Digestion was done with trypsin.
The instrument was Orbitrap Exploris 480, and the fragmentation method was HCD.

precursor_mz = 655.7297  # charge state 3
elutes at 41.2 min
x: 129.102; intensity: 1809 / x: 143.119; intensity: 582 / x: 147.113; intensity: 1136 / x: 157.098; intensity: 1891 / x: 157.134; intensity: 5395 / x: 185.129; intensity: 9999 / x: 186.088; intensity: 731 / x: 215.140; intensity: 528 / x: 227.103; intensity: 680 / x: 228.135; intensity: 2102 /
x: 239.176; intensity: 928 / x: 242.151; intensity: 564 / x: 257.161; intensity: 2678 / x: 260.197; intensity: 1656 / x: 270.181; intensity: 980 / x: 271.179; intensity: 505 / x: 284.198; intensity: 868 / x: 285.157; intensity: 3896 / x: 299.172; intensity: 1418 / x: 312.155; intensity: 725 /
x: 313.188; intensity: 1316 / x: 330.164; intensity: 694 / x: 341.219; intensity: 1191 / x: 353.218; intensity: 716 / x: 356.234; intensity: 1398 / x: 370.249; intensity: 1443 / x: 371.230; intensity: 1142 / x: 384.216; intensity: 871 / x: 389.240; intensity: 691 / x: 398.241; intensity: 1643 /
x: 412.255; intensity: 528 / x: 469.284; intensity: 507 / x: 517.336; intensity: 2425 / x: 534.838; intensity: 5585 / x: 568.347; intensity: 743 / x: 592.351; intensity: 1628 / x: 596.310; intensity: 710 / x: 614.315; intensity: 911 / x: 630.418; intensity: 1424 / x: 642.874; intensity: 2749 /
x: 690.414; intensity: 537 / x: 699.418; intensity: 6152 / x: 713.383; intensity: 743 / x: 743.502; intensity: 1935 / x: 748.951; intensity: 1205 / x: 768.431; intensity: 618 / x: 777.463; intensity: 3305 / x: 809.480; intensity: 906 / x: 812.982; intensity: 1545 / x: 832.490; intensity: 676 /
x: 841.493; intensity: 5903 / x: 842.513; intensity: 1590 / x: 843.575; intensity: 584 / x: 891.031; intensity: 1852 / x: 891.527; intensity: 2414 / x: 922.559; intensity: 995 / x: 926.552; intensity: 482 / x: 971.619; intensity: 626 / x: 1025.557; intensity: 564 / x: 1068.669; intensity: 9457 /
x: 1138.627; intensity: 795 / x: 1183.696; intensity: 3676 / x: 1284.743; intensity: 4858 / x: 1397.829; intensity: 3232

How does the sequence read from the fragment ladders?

For precursor m/z 655.7297 and charge 3+: neutral mass 1964.167 Da.

From the C-terminus, the y series, with water plus one proton (19.018) as its origin:
y1 147.113: +128.095 = K
y2 260.197: +113.084 = L/I
y3 389.240: +129.043 = E
y4 517.336: +128.096 = K
y5 630.418: +113.082 = L/I
y6 743.502: +113.084 = L/I
y8 971.619: +228.117 = maybe D + L/I, or E + V; order not shown
y9 1068.669: +97.050 = P
y10 1183.696: +115.027 = D
y11 1284.743: +101.047 = T
y12 1397.829: +113.086 = L/I
What remains between the final y ion and the whole peptide (MH+)? 567.35 = an unread stretch

b-ion ladder, read starting at the N-terminus, from a single proton (1.007):
b2 185.129: +184.122 = maybe A + L/I; order not shown
b3 284.198: +99.069 = V
b4 341.219: +57.021 = G
b5 412.255: +71.036 = A
b 568.347: +156.092 = maybe R, or G + V; order not shown

Together the steps give {184.122}VGA{156.092}LTDP{228.117}LLKELK, with each open stretch written as its mass. Each L may be isoleucine.

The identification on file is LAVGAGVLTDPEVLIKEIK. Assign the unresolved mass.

LA weighs 184.121, for the gap of 184.122.
GV weighs 156.090, for the gap of 156.092.
EV weighs 228.111, for the gap of 228.117.
Calculated mass 1964.156 Da; observed 1964.167 Da.

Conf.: 99%
Fragment assignments: 185.129 is b2, 1068.669 is y9, 699.418 is y12^2+, 841.493 is y16^2+, 534.838 is y9^2+, 157.134 is a2, 1284.743 is y11, 285.157 is int(VGAG), 1183.696 is y10, 777.463 is y14^2+, 1397.829 is y12, 642.874 is y11^2+, 517.336 is y4, 891.527 is y17^2+ M+1, 228.135 is int(AVG), 743.502 is y6, 157.098 is int(VG), 891.031 is y17^2+, 129.102 is y1-18, 260.197 is y2, 592.351 is y10^2+, 812.982 is y15^2+, 630.418 is y5, 299.172 is int(AVGA), 748.951 is y13^2+, 341.219 is b4, 371.230 is y3-18, 147.113 is y1, 270.181 is int(GVL), 284.198 is b3, 568.347 is b7, 186.088 is int(GAG), 312.155 is int(LTD-18), 330.164 is int(LTD), 389.240 is y3, 227.103 is int(PE), 832.490 is y16-18^2+, 971.619 is y8, 690.414 is y12-18^2+, 215.140 is int(LT), 412.255 is b5, 926.552 is y18^2+